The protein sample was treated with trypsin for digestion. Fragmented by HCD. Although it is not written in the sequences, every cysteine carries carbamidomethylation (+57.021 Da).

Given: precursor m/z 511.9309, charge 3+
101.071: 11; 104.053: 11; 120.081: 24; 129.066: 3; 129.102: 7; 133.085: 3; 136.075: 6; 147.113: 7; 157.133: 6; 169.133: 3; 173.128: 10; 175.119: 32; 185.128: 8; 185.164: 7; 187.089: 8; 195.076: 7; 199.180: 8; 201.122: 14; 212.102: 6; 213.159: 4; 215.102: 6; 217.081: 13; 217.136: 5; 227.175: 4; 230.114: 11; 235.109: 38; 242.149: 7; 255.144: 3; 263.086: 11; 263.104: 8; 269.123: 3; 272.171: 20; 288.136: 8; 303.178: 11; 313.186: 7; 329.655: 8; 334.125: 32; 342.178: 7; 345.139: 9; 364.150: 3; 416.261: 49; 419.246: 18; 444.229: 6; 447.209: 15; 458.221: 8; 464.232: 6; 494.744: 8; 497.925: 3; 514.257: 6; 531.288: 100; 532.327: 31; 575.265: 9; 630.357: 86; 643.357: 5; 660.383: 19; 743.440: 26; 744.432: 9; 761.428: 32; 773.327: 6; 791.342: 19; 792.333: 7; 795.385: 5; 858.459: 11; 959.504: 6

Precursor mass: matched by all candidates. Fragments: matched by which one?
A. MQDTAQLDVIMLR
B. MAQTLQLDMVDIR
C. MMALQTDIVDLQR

MMALQTDIVDLQR, labeled C.

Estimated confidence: 99%
Fragment ions: {"101.071": "immonium Q", "104.053": "immonium M", "157.133": "int(AL-CO)", "175.119": "y1", "185.128": "int(AL)", "185.164": "int(IV-CO)", "212.102": "int(QT-H2O)", "213.159": "int(IV)", "215.102": "int(VD)", "217.081": "int(TD)", "230.114": "int(QT)", "242.149": "int(LQ)", "263.086": "b2", "303.178": "y2", "313.186": "int(ALQ)", "334.125": "b3", "345.139": "int(QTD)", "416.261": "y3", "444.229": "int(MALQ)", "447.209": "b4", "458.221": "int(LQTD)", "514.257": "y4-NH3", "531.288": "y4", "575.265": "b5", "630.357": "y5", "743.440": "y6", "773.327": "b7-H2O", "791.342": "b7", "858.459": "y7", "959.504": "y8"}